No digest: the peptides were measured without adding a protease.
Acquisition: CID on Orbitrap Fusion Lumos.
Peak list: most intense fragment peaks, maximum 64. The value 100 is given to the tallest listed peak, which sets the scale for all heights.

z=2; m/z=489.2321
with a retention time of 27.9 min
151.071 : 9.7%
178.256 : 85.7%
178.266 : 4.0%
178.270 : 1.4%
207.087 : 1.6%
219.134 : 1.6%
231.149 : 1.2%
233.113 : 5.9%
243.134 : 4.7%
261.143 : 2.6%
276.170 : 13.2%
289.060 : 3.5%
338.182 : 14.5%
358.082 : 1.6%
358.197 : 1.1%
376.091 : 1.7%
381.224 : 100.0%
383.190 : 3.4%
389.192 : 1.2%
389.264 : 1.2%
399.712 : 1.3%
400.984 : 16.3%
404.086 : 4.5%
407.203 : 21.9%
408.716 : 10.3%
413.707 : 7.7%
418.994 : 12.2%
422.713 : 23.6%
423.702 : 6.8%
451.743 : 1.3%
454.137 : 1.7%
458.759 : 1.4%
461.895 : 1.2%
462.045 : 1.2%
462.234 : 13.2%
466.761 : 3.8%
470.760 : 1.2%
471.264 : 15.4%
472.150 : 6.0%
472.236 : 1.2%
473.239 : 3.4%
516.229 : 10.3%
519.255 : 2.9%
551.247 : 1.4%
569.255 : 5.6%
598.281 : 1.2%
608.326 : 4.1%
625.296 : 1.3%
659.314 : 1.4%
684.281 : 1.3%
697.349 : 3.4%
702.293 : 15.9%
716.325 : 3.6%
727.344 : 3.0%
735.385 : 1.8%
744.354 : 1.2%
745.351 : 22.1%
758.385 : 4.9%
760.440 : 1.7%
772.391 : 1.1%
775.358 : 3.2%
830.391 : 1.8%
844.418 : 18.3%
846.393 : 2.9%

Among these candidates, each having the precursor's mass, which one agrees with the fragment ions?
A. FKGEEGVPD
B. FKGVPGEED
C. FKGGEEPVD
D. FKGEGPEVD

D, peptide FKGEGPEVD. b and y ions with a match: 7 for A, 6 for B, 8 for C and 10 for D.

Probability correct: 99%
Fragment ions: 233.113 = y2+ | 276.170 = b2+ | 383.190 = internal GPEV | 413.707 = b8-H2O++ | 422.713 = b8++ | 462.234 = b4+ | 516.229 = y5+ | 519.255 = b5+ | 684.281 = y7-H2O+ | 702.293 = y7+ | 727.344 = b7-H2O+ | 745.351 = b7+ | 830.391 = y8+ | 844.418 = b8+